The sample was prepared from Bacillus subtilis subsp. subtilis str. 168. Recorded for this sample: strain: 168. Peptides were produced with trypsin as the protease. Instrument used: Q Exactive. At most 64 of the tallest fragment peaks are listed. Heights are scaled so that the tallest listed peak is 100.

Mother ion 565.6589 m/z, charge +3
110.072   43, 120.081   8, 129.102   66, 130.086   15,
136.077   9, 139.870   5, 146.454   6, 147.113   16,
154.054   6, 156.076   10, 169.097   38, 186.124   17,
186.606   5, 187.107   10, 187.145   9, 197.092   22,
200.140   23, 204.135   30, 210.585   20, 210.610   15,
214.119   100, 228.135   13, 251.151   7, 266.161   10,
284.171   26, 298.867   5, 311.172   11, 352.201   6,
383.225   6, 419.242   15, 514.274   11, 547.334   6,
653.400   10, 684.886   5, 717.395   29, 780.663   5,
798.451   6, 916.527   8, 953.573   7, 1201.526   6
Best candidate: VNITIHTAKPGM[Oxidation]VIGK, probability 0.85
Modified residues: oxidation on M12; Formula: C75H131N21O21S; Theoretical neutral mass: 1693.9549 Da; Mass error: -0.0 ppm; Cleavages seen: 7 of 15; Neutral mass: 1693.955 Da; Order taken from the database: T4-T7, A8-K9, P10-I14
Explained peaks: {"110.072": "immonium H", "129.102": "y1-H2O", "130.086": "y1-NH3", "147.113": "y1", "186.124": "a2", "187.107": "y2-NH3", "197.092": "b2-NH3", "200.140": "internal AK", "204.135": "y2", "214.119": "b2", "228.135": "internal NI", "251.151": "internal IH", "352.201": "internal TIH", "514.274": "internal PGM[Oxidation]VI", "653.400": "y7-CH4SO", "684.886": "y13^2+", "717.395": "y7", "798.451": "y15^2+", "916.527": "y9", "953.573": "y10-CH4SO"}